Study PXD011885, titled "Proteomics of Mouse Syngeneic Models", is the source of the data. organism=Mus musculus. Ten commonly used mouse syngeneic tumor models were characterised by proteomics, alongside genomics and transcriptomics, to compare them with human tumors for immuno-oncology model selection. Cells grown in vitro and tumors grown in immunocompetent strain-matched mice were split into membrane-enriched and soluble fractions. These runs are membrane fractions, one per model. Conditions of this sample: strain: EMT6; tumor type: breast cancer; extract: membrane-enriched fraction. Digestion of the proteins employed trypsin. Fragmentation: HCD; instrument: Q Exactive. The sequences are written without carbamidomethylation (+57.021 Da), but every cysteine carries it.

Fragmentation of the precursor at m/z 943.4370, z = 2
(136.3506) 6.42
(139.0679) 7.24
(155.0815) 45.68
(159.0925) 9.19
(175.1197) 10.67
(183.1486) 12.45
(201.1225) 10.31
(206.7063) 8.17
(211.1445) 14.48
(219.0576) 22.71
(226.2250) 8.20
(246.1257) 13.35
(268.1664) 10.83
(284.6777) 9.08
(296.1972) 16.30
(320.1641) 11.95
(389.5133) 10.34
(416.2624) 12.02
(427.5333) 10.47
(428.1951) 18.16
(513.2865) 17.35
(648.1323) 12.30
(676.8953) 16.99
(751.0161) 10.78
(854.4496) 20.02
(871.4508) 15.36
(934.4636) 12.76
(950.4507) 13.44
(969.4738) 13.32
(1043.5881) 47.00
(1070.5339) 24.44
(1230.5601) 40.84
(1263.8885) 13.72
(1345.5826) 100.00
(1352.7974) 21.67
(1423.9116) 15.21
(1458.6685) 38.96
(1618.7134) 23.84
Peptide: GPLCIDCTDGFFSLQR
Probability correct: 99%
Precursor mass error: +5.1 ppm | Bond coverage: 10 of 15 | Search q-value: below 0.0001 | Protein match: Protein disulfide isomerase Creld2 (Creld2, Q9CYA0) | Organism: Mus musculus | Precursor neutral mass: 1884.859 Da
Annotation: 1345.5826: y11, 155.0815: b2, 1230.5601: y10, 1458.6685: y12, 1070.5339: y9, 1618.7134: y13, 854.4496: y7, 428.1951: b4, 211.1445: int PL, 969.4738: y8, 183.1486: int PL-CO, 416.2624: y3, 268.1664: b3, 175.1197: y1, 201.1225: int SL